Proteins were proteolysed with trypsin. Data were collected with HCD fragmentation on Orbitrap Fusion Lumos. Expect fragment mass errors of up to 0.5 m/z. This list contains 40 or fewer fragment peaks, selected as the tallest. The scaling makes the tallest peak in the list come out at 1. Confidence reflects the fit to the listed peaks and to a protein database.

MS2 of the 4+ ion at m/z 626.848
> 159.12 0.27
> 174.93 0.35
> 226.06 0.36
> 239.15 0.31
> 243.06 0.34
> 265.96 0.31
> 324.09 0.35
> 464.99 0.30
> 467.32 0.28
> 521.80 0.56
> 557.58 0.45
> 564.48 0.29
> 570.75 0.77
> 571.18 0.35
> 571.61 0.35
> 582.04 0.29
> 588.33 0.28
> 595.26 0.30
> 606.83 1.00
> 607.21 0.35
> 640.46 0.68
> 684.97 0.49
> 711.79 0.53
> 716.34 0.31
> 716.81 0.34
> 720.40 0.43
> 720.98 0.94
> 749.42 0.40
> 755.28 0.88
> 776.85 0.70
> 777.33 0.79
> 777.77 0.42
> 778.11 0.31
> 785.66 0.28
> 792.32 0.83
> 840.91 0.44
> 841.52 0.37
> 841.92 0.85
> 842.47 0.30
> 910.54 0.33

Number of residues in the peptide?
Residue count: 21.

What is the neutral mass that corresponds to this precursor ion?
The m/z less the proton mass (1.00728), all multiplied by 4, is 2503.363 Da.

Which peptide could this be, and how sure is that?
NQDDLTHKLADIVKINNQLRR
Match probability: 0.99

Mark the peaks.
777.33: y13²⁺, 684.97: y11²⁺, 840.91: y14²⁺, 720.40: y12²⁺, 174.93: y1, 243.06: b2

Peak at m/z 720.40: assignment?
The peak at m/z 720.40 belongs to y12²⁺, i.e. the last 12 residues (ADIVKINNQLRR), charge 2+.

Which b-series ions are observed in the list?
b2.